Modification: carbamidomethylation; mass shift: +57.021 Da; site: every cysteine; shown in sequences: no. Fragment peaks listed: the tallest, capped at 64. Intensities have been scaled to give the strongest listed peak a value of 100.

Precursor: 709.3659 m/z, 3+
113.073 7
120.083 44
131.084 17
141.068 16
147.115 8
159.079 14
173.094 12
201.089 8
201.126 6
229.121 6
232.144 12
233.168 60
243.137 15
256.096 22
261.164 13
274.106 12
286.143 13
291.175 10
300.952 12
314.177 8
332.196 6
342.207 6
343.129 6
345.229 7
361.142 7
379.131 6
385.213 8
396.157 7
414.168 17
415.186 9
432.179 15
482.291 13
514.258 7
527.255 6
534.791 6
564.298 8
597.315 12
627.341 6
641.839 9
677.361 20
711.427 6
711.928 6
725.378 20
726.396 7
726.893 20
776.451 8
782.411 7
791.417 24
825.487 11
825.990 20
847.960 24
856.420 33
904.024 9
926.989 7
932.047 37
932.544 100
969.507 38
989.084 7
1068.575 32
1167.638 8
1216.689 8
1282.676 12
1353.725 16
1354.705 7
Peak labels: 232.144: y(2), 345.229: y(3), 482.291: y(4), 597.315: y(5), 725.378: y(6), 856.420: y(7), 969.507: y(8), 1068.575: y(9), 534.791: y(9)^2, 1167.638: y(10), 1282.676: y(11), 641.839: y(11)^2, 1353.725: y(12), 677.361: y(12)^2, 726.893: y(13)^2, 791.417: y(14)^2, 847.960: y(15)^2, 926.989: y(17)^2, 159.079: b(2), 274.106: b(3), 361.142: b(4), 432.179: b(5), 782.411: y(14)-18^2, 141.068: b(2)-18, 256.096: b(3)-18, 343.129: b(4)-18, 414.168: b(5)-18, 527.255: b(6)-18, 131.084: a(2), 201.126: int. EV-28, 229.121: int. EV, 243.137: int. IE, 286.143: int. VAD, 314.177: int. AIE, 342.207: int. IEV, 385.213: int. VADV, 415.186: int. EVAD
Top hit: GTDSAIEVADVVLMQDHLGR (firm)
Modified residues: none
Monoisotopic mass: 2125.0474 Da
Precursor error: +13.4 ppm
Matched intensity: 54%
Backbone bonds with an ion: 17 of 19
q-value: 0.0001
Precursor neutral mass: 2125.076 Da
Residues whose order the peaks leave open: G1-T2, G19-R20

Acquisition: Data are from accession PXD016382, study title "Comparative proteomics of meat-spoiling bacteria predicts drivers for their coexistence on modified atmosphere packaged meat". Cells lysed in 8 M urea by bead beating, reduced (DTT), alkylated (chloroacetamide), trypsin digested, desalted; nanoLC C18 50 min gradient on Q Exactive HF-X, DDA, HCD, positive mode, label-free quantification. Conditions of this sample: material: bacterial cells; medium: meat simulation medium; time: exponential growth phase. Digestion: trypsin. Spectra from Q Exactive HF-X, fragmentation method HCD.